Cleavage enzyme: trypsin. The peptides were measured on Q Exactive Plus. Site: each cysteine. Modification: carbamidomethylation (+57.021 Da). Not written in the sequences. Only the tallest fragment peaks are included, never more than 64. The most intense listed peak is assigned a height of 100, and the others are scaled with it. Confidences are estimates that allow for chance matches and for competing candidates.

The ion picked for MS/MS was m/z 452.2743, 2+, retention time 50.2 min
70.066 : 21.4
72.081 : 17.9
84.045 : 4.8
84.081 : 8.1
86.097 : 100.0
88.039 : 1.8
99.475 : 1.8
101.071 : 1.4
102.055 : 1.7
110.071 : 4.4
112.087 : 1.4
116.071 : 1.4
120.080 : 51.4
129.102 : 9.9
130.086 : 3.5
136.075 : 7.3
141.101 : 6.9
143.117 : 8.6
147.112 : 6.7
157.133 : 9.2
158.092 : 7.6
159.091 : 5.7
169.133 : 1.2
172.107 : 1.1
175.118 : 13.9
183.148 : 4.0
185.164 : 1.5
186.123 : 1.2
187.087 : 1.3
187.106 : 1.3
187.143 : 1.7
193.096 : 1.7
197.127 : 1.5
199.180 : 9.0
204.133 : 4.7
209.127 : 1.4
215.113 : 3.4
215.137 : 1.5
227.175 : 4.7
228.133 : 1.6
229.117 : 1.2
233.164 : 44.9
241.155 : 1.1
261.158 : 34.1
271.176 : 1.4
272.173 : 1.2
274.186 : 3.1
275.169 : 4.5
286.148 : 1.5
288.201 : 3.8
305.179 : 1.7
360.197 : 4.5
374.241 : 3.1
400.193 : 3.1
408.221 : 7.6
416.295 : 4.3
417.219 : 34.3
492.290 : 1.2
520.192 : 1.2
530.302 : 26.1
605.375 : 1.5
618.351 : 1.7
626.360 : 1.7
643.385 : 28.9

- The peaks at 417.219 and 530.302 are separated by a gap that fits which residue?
  The gap is 113.083, which matches leucine or isoleucine (L/I), residue mass 113.084.

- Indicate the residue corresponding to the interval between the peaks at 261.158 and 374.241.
  Between the peaks lies a gap of 113.083, matching leucine or isoleucine (L/I), for which the residue mass is 113.084.

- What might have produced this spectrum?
  FLLLGGAGR
Chance of being right: 0.99

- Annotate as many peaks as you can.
  - imm L/I, 86.097
- imm R-NH3, 112.087
- imm F, 120.080
- y1-NH3, 158.092
- y1, 175.118
- internal-LL-CO, 199.180
- y2-NH3, 215.113
- internal-LL, 227.175
- internal-LGG, 228.133
- a2, 233.164
- b2, 261.158
- y3-NH3, 286.148
- y4, 360.197
- b3, 374.241
- y5-NH3, 400.193
- y5, 417.219
- y6, 530.302
- y7-NH3, 626.360
- y7, 643.385

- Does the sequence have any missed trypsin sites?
  Zero missed sites.

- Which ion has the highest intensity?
  Peak at m/z 86.097, assigned imm L/I: the immonium ion of leucine or isoleucine.